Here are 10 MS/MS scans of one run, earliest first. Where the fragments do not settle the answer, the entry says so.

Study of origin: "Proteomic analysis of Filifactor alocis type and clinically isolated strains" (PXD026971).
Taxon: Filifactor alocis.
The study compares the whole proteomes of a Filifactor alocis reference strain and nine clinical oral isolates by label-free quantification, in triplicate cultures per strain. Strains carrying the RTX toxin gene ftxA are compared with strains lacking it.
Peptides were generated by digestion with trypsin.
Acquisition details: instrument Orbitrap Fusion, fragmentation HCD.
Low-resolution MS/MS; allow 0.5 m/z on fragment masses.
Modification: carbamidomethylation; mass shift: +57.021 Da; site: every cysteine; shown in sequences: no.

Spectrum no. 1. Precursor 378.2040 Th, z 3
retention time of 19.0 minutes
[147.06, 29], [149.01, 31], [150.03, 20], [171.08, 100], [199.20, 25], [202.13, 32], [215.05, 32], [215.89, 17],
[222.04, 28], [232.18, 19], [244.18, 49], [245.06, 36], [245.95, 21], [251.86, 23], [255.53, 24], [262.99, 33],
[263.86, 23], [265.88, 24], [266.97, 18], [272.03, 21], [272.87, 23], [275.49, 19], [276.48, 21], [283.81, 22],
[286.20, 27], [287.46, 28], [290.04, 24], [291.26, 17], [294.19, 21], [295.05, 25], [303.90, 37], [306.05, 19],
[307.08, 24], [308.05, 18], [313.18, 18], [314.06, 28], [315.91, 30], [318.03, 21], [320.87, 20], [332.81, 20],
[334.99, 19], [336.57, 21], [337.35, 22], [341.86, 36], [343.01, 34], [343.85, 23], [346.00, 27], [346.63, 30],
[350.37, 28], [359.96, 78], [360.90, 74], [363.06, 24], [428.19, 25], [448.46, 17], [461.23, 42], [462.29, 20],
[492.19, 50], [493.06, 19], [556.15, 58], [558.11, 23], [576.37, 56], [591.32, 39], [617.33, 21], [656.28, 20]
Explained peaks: -
Top candidate: no reliable match

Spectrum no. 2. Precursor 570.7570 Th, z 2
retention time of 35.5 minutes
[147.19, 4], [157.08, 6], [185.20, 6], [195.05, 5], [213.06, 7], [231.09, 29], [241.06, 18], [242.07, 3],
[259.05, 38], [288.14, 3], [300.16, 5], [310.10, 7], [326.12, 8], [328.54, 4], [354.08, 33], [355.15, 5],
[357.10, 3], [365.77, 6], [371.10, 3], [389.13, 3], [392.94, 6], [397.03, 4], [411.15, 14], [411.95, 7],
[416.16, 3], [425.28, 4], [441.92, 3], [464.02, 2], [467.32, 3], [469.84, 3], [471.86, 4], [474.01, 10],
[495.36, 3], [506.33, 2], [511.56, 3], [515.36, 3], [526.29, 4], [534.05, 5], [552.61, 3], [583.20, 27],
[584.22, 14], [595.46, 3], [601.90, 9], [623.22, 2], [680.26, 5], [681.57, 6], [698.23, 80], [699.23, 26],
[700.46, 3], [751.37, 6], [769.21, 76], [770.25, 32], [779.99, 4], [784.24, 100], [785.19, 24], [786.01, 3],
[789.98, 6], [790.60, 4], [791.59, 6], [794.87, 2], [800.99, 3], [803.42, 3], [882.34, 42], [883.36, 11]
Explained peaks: -
Top candidate: unknown

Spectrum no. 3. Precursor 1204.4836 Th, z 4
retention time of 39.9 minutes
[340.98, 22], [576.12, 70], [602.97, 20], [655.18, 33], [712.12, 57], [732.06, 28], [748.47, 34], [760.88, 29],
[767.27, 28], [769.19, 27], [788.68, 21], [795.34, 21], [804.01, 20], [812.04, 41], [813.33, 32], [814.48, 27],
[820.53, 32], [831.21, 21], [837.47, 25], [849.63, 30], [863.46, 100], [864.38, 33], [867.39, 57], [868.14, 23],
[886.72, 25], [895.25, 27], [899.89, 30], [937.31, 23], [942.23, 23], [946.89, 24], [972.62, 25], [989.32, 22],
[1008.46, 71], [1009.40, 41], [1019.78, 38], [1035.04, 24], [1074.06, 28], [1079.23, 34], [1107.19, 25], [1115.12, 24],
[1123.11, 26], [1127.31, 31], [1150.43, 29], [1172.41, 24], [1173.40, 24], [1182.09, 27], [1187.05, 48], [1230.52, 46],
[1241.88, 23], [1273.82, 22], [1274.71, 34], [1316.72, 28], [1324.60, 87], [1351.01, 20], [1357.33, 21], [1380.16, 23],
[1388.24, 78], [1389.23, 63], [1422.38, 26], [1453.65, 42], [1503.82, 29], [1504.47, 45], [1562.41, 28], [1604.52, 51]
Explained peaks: -
Top candidate: no peptide assigned

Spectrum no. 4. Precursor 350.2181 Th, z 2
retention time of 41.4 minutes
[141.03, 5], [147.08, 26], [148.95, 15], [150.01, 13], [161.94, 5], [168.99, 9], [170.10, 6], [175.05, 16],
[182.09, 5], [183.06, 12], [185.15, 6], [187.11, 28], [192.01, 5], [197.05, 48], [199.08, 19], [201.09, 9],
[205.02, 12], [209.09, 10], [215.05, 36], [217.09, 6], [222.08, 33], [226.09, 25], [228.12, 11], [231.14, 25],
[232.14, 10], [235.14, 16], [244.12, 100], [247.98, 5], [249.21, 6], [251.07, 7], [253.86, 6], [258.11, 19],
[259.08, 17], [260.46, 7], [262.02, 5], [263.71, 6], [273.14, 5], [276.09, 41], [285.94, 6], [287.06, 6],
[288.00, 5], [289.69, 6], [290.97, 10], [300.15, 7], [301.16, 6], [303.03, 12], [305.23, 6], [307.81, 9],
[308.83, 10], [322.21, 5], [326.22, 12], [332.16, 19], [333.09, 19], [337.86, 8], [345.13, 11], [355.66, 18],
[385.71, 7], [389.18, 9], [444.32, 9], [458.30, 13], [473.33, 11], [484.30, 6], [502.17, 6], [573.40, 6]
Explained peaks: -
Top candidate: none found

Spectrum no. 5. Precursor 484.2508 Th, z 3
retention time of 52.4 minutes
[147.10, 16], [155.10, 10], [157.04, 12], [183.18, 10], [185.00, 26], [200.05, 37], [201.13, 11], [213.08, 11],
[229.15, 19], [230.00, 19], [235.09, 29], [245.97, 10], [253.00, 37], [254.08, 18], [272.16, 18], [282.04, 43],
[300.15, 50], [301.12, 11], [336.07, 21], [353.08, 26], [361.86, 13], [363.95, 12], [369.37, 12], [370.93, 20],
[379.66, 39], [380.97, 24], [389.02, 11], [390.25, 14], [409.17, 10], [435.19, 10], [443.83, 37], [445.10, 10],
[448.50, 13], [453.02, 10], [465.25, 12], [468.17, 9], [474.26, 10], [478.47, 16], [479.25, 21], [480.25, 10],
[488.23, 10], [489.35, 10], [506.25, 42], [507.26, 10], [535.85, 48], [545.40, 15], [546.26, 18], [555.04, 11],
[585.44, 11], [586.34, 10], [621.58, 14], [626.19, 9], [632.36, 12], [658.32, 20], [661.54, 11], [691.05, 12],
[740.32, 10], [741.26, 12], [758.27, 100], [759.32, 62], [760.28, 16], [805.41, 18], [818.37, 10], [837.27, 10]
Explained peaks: -
Top candidate: unidentified

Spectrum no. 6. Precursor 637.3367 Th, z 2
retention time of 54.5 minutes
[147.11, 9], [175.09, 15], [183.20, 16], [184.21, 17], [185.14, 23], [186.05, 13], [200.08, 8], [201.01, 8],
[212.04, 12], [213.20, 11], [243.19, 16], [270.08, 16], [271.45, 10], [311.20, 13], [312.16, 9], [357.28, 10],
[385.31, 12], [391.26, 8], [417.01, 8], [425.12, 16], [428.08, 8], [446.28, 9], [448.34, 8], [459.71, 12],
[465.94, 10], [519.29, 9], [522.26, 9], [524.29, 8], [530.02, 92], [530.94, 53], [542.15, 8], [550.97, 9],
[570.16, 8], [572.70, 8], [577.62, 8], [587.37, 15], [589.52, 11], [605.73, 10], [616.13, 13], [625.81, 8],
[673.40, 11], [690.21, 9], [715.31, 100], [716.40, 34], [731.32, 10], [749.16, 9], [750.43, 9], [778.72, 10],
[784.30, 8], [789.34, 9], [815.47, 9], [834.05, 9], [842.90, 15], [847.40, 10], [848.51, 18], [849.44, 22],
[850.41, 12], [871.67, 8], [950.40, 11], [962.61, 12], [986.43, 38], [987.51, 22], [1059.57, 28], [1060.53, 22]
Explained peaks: -
Top candidate: none found

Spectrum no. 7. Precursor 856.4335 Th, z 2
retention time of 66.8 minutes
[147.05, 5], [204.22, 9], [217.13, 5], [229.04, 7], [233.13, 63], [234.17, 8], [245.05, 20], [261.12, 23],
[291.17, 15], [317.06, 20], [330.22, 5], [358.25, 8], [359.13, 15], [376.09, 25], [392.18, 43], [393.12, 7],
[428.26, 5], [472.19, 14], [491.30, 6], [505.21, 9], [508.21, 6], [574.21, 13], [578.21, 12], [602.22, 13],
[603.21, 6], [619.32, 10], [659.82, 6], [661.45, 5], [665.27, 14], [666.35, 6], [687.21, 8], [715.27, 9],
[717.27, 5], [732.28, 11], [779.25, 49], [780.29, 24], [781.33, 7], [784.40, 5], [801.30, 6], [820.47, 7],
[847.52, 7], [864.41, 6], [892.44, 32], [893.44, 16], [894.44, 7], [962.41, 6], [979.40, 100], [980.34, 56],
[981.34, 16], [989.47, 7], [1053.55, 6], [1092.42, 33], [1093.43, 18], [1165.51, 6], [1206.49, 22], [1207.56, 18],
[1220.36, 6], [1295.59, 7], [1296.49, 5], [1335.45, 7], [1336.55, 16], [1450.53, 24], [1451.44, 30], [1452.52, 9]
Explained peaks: -
Top candidate: unidentified

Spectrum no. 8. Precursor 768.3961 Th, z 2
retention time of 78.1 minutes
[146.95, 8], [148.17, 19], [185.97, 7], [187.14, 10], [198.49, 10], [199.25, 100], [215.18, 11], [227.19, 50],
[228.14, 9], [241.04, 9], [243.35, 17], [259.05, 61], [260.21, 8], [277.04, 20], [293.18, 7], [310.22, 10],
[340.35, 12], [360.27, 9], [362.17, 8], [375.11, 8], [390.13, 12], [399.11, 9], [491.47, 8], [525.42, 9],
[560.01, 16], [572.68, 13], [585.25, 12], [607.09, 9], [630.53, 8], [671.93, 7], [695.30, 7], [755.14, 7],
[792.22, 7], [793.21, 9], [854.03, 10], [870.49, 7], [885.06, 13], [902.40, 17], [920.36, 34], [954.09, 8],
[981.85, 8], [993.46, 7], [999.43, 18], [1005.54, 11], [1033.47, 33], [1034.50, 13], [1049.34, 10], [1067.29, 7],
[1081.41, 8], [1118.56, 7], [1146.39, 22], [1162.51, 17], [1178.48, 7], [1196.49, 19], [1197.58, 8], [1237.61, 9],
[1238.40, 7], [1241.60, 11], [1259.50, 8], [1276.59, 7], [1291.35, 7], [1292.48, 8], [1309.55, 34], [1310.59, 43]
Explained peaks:
148.17  y1
277.04  y2
390.13  y3
1081.41  y9
1196.49  y10
1309.55  y11
227.19  b2
340.35  b3
999.43  b9
1146.39  b10
1259.50  b11
630.53  b11++
259.05  y2-H2O
1178.48  y10-H2O
1292.48  y11-NH3
1241.60  b11-H2O
199.25  a2
870.49  a8
1118.56  a10
1197.58  y10 13C
Top candidate: IILDGKEETFLEE
ID confidence: very likely
Error: +0.6 ppm; Species: Filifactor alocis

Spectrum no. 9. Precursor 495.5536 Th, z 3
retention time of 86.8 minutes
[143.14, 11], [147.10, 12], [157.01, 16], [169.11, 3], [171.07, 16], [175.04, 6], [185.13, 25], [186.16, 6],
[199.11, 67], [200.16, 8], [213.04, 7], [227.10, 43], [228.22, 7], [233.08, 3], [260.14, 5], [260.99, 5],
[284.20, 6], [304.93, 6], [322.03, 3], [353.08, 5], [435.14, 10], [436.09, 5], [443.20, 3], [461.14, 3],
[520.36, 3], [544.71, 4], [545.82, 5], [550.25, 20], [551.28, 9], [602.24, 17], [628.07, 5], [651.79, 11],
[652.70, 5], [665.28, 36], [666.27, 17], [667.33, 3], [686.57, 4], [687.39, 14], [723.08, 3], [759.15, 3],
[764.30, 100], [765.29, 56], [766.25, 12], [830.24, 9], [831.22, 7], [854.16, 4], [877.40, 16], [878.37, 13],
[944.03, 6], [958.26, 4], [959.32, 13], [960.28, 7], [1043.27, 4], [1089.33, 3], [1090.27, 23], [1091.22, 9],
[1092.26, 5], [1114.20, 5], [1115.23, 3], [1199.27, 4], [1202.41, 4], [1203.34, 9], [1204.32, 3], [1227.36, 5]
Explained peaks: -
Top candidate: no peptide assigned

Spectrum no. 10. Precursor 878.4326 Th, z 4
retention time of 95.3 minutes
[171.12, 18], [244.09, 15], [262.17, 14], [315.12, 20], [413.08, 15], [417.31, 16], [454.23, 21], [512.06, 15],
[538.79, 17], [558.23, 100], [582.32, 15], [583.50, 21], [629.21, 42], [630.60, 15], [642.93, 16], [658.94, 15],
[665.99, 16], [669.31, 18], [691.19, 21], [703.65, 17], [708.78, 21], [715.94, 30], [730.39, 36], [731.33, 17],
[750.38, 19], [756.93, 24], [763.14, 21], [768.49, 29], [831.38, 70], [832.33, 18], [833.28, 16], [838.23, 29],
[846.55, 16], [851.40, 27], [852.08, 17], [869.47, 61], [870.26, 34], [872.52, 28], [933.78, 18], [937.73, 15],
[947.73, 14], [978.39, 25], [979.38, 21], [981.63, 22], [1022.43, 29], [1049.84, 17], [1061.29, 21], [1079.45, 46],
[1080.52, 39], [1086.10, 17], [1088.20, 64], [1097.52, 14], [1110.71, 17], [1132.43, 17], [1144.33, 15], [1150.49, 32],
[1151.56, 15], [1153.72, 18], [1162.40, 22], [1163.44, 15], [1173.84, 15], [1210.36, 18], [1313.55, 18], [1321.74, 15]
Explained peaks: -
Top candidate: none found